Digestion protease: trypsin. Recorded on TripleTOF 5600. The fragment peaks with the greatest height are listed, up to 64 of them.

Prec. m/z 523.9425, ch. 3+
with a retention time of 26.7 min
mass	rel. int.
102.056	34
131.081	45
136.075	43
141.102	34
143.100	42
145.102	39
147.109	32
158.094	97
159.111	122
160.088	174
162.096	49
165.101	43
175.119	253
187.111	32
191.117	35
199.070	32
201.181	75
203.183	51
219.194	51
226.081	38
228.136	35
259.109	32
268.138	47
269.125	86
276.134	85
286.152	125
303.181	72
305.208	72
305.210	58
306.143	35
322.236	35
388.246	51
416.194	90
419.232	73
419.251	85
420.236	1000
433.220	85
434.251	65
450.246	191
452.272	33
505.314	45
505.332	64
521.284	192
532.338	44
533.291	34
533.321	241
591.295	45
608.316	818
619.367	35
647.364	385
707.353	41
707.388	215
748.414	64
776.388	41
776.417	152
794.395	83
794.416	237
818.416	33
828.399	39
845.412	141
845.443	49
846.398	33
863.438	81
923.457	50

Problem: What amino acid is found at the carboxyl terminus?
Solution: Arginine, i.e. R.

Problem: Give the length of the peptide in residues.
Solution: 11 residues long.

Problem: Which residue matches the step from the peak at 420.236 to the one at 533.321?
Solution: With a residue mass of 113.084, leucine or isoleucine (L/I) matches the gap of 113.085.

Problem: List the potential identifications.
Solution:
* (+304.21)-DLNESVSAFQR (0.99)

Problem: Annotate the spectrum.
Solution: 102.056 = immonium E, 158.094 = y1-NH3, 175.119 = y1, 228.136 = internal-LN, 276.134 = internal-FQ, 286.152 = y2-NH3, 303.181 = y2, 306.143 = internal-SAF, 420.236 = b1, 433.220 = y3-NH3, 450.246 = y3, 505.332 = a2, 521.284 = y4, 533.321 = b2, 591.295 = y5-NH3, 608.316 = y5, 619.367 = a3, 647.364 = b3, 707.388 = y6, 748.414 = a4, 776.417 = b4, 794.416 = y7, 845.443 = b5-H2O, 863.438 = b5, 923.457 = y8